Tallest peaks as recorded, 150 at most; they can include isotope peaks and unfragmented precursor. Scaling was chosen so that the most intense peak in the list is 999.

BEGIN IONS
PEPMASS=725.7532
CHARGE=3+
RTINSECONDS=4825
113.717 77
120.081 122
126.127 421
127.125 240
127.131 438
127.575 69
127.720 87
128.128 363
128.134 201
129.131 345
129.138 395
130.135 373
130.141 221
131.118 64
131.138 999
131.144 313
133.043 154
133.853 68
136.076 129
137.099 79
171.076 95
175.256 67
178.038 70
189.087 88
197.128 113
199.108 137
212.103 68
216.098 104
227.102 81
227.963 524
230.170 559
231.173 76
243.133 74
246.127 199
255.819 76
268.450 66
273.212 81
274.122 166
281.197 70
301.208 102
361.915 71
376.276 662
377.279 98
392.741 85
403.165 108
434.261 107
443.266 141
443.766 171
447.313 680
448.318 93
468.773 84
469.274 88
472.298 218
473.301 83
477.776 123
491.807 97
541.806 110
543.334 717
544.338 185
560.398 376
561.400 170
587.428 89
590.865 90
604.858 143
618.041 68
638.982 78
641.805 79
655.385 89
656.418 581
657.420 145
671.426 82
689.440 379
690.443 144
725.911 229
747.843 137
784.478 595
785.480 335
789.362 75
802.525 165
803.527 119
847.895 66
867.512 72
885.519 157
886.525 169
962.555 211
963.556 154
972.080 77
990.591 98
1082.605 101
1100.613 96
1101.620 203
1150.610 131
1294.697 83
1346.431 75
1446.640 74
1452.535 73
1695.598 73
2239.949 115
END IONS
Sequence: (tmt)-ELALQTSQIC(cam)IELAK(tmt)
Confidence in the match: confident, 99%
Runners-up: none in contention
Modifications: a TMT 6/10/11-plex tag on the N-terminus, carbamidomethylation on C10 and a TMT 6/10/11-plex tag on K15
Chemical formula: C90[13C]8H169N21[15N]2O29S
Monoisotopic mass: 2174.2386 Da
Precursor error: -0.4 ppm
Cleavages seen: 12 of 14
Source protein: ATP-dependent RNA helicase me31b (me31B, P23128)
Position in protein: 137-151
Protein's organism: Drosophila melanogaster
Measured neutral mass: 2174.238 Da
Ion assignments: 126.127 reporter ion, 127.125 reporter ion, 127.131 reporter ion, 128.128 reporter ion, 128.134 reporter ion, 129.131 reporter ion, 129.138 reporter ion, 130.135 reporter ion, 130.141 reporter ion, 131.138 reporter ion, 131.144 reporter ion, 133.043 immonium C(cam), 171.076 internal TS-H2O, 189.087 internal TS, 216.098 internal SQ, 230.170 tag ion, 231.173 tag ion M+1, 243.133 internal IE, 246.127 internal IC(cam)-CO, 274.122 internal IC(cam), 376.276 y1, 377.279 y1 M+1, 403.165 internal C(cam)IE, 447.313 y2, 448.318 y2 M+1, 472.298 b2, 473.301 b2 M+1, 543.334 b3, 544.338 b3 M+1, 560.398 y3, 561.400 y3 M+1, 656.418 b4, 657.420 b4 M+1, 671.426 y4-H2O, 689.440 y4, 690.443 y4 M+1, 784.478 b5, 785.480 b5 M+1, 802.525 y5, 803.527 y5 M+1, 867.512 b6-H2O, 885.519 b6, 886.525 b6 M+1, 962.555 y6, 963.556 y6 M+1, 1082.605 b8-H2O, 1100.613 b8

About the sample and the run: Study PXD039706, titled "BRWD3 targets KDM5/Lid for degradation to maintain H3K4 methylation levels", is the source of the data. organism=Drosophila melanogaster. Sample conditions: material: embryos; time: 18-24 h after egg laying; extract: anti-HA immunoprecipitation; mixed conditions: BRWD3-HA IP and Oregon-R control IP, 3 replicates each. Peptides were generated by digestion with trypsin. Instrument = Orbitrap Fusion; fragmentation = HCD.